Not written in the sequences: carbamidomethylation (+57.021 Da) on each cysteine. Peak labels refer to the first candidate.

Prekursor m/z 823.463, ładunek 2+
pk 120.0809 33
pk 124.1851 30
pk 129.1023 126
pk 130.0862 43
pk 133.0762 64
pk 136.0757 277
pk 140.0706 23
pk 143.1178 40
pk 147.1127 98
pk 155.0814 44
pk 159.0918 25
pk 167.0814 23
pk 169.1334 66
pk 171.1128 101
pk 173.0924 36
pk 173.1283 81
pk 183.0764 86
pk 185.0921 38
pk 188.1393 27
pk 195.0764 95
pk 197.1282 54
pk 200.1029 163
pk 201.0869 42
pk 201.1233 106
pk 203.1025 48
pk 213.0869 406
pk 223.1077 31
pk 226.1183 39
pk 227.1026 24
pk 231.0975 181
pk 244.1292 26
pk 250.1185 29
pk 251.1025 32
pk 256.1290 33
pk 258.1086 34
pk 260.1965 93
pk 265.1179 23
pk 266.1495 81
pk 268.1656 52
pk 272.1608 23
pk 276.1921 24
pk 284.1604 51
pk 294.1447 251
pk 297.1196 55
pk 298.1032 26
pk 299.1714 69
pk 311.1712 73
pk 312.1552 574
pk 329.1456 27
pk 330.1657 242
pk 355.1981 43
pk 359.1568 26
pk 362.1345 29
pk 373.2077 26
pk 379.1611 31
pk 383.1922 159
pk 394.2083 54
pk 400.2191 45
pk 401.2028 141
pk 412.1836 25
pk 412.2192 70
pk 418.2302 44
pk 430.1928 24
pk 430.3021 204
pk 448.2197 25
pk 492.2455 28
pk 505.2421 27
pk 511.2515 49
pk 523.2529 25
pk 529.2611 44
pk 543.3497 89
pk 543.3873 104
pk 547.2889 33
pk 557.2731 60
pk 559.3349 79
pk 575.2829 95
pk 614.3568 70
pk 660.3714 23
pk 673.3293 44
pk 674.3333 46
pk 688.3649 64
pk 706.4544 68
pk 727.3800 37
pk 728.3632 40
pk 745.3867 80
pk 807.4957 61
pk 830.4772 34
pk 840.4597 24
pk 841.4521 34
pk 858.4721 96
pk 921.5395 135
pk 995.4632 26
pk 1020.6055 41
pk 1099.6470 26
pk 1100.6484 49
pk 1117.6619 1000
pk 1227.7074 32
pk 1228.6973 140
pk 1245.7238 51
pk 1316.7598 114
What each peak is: 129.1023: y1-H2O; 130.0862: y1-NH3; 136.0757: imm(Y); 143.1178: VA-CO internal; 147.1127: y1; 169.1334: PV-CO internal; 171.1128: VA internal; 173.1283: TV-CO internal; 197.1282: PV internal; 200.1029: AQ internal; 201.1233: TV internal; 203.1025: a2; 213.0869: b2-H2O; 226.1183: QP internal; 231.0975: b2; 260.1965: y2; 265.1179: TY internal; 272.1608: TVA internal; 299.1714: VAQ internal; 311.1712: PVN internal; 312.1552: b3-H2O; 330.1657: b3; 373.2077: a4; 379.1611: NTY internal; 383.1922: b4-H2O; 400.2191: TVAQ internal; 401.2028: b4; 412.2192: PVNT internal; 430.3021: y4; 492.2455: NTYI internal; 511.2515: b5-H2O; 529.2611: b5; 543.3873: y5; 559.3349: y10++; 575.2829: PVNTY internal; 614.3568: y11-H2O++; 688.3649: PVNTYI internal; 706.4544: y6; 807.4957: y7; 921.5395: y8; 1020.6055: y9; 1099.6470: y10-H2O; 1117.6619: y10; 1227.7074: y11-H2O; 1228.6973: y11-NH3; 1245.7238: y11; 1316.7598: y12
Peptide matches:
#1 ETVAQPVNTYIGILK | 99%
Modified residues: none
Explained intensity: 71%
Backbone bonds with an ion: 12 of 14

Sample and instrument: Sample details: organism: SEM1b microbial consortium (Ruminiclostridium thermocellum, Coprothermobacter proteolyticus, Methanothermobacter thermautotrophicus and others); material: cells from culture; medium: spruce cellulose medium; time: 13 h. Digestion of the proteins employed trypsin. Recorded with HCD fragmentation (instrument: Q Exactive).